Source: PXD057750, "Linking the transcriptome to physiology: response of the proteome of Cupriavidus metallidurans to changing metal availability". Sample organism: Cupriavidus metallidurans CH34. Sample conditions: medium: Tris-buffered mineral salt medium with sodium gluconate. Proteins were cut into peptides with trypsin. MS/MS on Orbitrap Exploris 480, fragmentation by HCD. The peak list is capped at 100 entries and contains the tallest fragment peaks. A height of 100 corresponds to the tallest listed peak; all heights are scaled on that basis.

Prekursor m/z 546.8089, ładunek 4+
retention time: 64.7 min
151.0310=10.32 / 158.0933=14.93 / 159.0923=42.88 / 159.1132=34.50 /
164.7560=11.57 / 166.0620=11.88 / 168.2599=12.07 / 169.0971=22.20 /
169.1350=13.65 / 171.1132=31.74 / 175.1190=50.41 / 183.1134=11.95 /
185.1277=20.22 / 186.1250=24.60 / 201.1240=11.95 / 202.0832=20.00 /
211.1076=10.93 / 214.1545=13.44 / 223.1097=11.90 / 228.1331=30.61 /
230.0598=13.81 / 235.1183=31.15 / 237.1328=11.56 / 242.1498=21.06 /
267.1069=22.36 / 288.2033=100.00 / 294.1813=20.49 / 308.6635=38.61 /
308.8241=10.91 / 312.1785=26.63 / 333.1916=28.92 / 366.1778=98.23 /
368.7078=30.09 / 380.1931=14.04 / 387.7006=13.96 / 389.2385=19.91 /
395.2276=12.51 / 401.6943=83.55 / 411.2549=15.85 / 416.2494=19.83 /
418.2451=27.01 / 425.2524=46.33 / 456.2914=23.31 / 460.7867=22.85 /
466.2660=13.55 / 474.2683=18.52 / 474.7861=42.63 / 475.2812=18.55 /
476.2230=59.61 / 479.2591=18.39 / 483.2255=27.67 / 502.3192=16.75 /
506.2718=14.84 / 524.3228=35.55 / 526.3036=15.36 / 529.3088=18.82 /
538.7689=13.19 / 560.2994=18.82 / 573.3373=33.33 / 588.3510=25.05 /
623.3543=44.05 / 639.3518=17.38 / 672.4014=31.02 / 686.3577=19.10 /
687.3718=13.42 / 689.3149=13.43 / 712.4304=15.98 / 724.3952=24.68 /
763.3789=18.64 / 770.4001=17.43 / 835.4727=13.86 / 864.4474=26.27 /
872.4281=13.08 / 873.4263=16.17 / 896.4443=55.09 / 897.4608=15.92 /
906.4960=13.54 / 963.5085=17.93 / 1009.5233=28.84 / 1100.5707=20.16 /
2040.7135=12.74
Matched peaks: y3 389.24, y4 526.30, y5 623.35, y5²⁺ 312.18, y6 724.40, y8 896.44, y9 1009.52, b2 171.11, b3 242.15, b7 712.43, b8²⁺ 425.25, b9²⁺ 474.79, b10²⁺ 524.32, b11²⁺ 588.35, y10-H2O²⁺ 560.30, y17-NH3²⁺ 963.51, b8-H2O²⁺ 416.25, b9-NH3²⁺ 466.27, a3 214.15, HLE internal 380.19
Top hit: IGAK(+57.02)VVSHVVQLGDTPHLEK
Confidence: tentative, 55%
Competing matches: (+57.02)-IGAKVVSHVVQLGDTPHLEK [speculative, 10%]
Too few site-determining ions to place the modification firmly.
Measured neutral mass: 2183.206 Da